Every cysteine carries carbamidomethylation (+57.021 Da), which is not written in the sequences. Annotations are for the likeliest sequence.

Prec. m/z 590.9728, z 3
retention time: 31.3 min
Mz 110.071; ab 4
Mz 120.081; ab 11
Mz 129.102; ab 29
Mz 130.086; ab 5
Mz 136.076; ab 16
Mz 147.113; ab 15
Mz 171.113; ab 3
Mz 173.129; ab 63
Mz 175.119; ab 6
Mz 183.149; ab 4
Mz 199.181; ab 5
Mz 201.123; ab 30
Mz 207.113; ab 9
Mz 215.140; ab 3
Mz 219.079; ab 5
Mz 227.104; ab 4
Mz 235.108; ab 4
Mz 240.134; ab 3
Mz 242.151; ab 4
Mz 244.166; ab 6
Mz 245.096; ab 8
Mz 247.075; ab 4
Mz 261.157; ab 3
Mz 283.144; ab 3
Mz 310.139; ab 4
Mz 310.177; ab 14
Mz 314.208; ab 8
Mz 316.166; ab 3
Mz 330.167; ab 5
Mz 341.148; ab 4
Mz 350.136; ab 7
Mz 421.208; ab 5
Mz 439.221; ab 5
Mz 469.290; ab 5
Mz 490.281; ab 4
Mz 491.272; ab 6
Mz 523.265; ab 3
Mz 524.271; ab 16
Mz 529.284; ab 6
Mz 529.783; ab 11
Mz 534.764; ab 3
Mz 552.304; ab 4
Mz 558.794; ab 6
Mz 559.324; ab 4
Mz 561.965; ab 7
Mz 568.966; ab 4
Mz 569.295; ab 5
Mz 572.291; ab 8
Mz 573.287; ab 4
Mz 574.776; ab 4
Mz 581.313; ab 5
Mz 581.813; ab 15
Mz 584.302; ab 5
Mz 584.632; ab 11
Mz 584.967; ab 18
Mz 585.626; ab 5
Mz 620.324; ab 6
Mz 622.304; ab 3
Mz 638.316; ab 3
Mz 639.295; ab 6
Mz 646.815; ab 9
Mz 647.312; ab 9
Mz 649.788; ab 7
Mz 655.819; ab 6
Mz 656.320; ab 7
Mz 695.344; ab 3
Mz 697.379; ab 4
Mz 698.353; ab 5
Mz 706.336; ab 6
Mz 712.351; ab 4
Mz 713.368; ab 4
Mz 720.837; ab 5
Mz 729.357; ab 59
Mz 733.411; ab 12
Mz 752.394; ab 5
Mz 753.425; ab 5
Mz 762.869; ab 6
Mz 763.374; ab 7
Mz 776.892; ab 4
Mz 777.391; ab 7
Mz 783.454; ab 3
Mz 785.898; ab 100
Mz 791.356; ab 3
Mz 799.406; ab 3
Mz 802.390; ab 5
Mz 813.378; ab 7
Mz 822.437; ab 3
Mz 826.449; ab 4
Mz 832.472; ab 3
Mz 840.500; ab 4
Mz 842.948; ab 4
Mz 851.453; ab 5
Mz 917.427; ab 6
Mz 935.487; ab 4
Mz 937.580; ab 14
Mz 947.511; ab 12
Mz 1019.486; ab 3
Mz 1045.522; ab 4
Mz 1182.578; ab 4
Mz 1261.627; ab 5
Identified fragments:
ion	m/z
y1 +K	147.113
y2 +Y	310.177
y3 +E	439.221
y4 +I	552.304
y7 +DSY	917.427
y8 +K	1045.522
y8^2	523.265
y9 +H	1182.578
y10^2 +Q	655.819
y11^2 +F	729.357
y12^2 +I	785.898
y12^3	524.271
y13^3 +L	561.965
b2 +SL	201.123
b3 +I	314.208
y1-H2O	129.102
y1-NH3	130.086
y3-H2O	421.208
y10-H2O^2	646.815
y10-NH3^2	647.312
y12-H2O^2	776.892
y12-NH3^2	777.391
a2	173.129
parent-H2O^3	584.967
H immonium	110.071
F immonium	120.081
Y immonium	136.076
y10^2 isotope	656.320
Assignment: SLIFQHKDSYIEYK
Assignment confidence: 0.99
Modified residues: none
Bond coverage: 11 of 13
Order not fixed by the main ion series: D8-Y10

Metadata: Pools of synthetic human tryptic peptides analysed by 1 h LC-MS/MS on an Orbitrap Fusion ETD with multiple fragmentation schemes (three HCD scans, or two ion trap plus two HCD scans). The fragments were produced by HCD. No biological sample was used; the peptides were synthesised.